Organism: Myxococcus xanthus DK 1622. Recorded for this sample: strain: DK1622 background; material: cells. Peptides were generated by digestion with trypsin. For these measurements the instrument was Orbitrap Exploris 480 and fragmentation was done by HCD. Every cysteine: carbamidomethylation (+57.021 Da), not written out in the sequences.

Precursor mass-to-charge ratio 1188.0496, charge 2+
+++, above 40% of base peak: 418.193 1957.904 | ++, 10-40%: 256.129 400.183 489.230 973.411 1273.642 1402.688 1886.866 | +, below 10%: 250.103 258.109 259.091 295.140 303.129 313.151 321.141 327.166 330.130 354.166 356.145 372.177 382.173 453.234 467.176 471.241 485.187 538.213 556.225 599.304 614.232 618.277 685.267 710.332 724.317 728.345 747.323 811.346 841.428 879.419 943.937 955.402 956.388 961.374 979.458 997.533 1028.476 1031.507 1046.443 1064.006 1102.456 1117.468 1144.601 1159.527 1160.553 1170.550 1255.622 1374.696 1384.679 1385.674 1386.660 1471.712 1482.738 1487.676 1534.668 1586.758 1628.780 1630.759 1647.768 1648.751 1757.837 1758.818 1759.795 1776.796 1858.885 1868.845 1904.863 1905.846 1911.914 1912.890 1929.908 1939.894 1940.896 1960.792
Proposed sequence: ELEVQEIRFEEPEEEAPASGS, probability 99%
Mods: none
Chemical formula: C101H155N25O41
Calculated monoisotopic mass: 2374.0812 Da
Error: +1.4 ppm
Cleavages seen: 15 of 20
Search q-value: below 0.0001
Observed mass: 2374.085 Da
Residues whose order the peaks leave open: E1-E3, P12-E13, S19-S21
Peak identities: y(3)+ +SGS = 250.103 | y(4)+ +A = 321.141 | y(5)+ +P = 418.193 | y(6)+ +A = 489.230 | y(7)+ +E = 618.277 | y(8)+ +E = 747.323 | y(10)+ +PE = 973.411 | y(11)+ +E = 1102.456 | y(14)+ +RFE = 1534.668 | y(16)+ +EI = 1776.796 | y(17)+ +Q = 1904.863 | b(3)+ +ELE = 372.177 | b(4)+ +V = 471.241 | b(5)+ +Q = 599.304 | b(6)+ +E = 728.345 | b(7)+ +I = 841.428 | b(8)+ +R = 997.533 | b(9)+ +F = 1144.601 | b(10)+ +E = 1273.642 | b(11)+ +E = 1402.688 | b(13)+ +PE = 1628.780 | b(14)+ +E = 1757.837 | b(14)++ = 879.419 | b(15)+ +E = 1886.866 | b(15)++ = 943.937 | b(16)+ +A = 1957.904 | b(16)++ = 979.458 | y(4)-H2O+ = 303.129 | y(5)-H2O+ = 400.183 | y(10)-H2O+ = 955.402 | b(3)-H2O+ = 354.166 | b(4)-H2O+ = 453.234 | b(6)-H2O+ = 710.332 | b(10)-H2O+ = 1255.622 | b(11)-H2O+ = 1384.679 | b(15)-H2O+ = 1868.845 | b(16)-H2O+ = 1939.894 | a(11)+ = 1374.696 | a(16)+ = 1929.908 | int. PAS = 256.129 | int. QE = 258.109 | int. EE = 259.091 | int. PASG = 313.151 | int. APAS = 327.166 | int. EEA = 330.130 | int. EEP = 356.145 | int. EEPE = 485.187 | int. PEEEA = 556.225 | b(11)-H2O+ isotope = 1385.674 | b(16)-H2O+ isotope = 1940.896